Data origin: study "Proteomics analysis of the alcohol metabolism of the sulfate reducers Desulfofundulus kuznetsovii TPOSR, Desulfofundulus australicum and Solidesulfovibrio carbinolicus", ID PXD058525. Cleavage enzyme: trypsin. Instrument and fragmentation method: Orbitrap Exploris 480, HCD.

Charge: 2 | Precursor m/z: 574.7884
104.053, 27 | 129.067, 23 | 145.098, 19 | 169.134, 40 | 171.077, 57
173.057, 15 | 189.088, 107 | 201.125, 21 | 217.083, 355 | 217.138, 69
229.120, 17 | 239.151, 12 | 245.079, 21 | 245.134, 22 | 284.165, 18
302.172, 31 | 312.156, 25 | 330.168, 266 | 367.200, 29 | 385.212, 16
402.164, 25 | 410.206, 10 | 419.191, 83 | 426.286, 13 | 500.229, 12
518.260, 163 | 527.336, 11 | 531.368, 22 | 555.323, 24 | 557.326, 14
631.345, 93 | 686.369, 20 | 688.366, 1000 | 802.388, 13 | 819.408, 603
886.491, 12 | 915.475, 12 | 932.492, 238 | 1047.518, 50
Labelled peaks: 419.191 [y(3)] | 518.260 [y(4)] | 631.345 [y(5)] | 688.366 [y(6)] | 819.408 [y(7)] | 410.206 [y(7)++] | 932.492 [y(8)] | 1047.518 [y(9)] | 217.083 [b(2)] | 330.168 [b(3)] | 886.491 [b(8)] | 245.079 [y(2)-H2O] | 402.164 [y(3)-NH3] | 802.388 [y(7)-NH3] | 312.156 [b(3)-H2O] | 189.088 [a(2)] | 302.172 [a(3)] | 201.125 [int DL-CO] | 217.138 [int LM-CO] | 229.120 [int DL] | 245.134 [int LM] | 426.286 [int GLVR] | 104.053 [imm. M]
First choice: TDLMGLVRED (firm, 99%)
Error: +6.9 ppm | Share of listed intensity explained: 91% | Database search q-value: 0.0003 | Measured neutral mass: 1147.562 Da | Specificity: one end was not made by the enzyme | Residues the ladder does not order: E9-D10